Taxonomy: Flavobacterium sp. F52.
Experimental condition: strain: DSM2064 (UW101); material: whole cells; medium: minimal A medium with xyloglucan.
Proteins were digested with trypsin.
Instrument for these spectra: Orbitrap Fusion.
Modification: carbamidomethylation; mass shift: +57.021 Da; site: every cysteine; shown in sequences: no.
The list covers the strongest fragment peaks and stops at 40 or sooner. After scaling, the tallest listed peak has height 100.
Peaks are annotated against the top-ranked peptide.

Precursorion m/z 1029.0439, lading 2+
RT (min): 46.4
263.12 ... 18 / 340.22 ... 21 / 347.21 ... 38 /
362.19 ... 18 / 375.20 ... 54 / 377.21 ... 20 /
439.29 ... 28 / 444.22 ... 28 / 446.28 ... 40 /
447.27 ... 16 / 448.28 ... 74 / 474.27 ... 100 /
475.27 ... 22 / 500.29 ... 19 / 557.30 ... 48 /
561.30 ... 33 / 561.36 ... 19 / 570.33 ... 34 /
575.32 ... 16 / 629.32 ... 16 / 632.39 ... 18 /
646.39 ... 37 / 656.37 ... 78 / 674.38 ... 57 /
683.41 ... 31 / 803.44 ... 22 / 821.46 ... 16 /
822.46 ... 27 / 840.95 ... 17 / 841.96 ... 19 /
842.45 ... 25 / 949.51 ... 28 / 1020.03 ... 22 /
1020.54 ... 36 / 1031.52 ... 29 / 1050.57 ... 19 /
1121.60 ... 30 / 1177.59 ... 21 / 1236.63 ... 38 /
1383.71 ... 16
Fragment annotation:
y4 448.28
y5 561.36
y6 632.39
y9 949.51
y10 1050.57
y11 1121.60
y12 1236.63
y13 1383.71
y16²⁺ 841.96
b4 375.20
b5 474.27
b6 561.30
b7 674.38
b8 821.46
b7-H2O 656.37
b8-H2O 803.44
a4 347.21
a5 446.28
a7 646.39
precursor-H2O²⁺ 1020.03
precursor-NH3²⁺ 1020.54
y16²⁺ 13C 842.45
Candidate sequences:
1) GFGIVSLFDATTESAISTLK (99%)
Monoisotopic mass: 2056.0728 Da; Precursor error: +0.2 ppm; Backbone bonds with an ion: 11 of 19; Observed mass: 2056.073 Da